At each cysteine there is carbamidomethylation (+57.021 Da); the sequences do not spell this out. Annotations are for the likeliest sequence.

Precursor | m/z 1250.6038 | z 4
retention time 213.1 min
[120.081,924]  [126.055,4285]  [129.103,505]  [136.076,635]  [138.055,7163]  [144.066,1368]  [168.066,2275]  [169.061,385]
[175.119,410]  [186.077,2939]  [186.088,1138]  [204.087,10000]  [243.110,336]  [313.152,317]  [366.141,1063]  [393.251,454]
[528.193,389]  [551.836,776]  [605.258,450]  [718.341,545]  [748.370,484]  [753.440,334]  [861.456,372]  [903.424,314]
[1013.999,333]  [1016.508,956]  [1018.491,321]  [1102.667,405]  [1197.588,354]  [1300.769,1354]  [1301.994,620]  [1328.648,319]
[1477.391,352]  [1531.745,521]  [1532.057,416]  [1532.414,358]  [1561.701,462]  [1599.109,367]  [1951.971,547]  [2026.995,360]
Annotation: none made
First choice: not identified
Precursor neutral mass: 4998.386 Da

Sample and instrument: Sample source (organism): Bombyx mori. Sample details: extract: HILIC glycopeptide enrichment, trypsin in-solution digest. Protease used: trypsin. MS instrument: Q Exactive HF | fragmentation: HCD.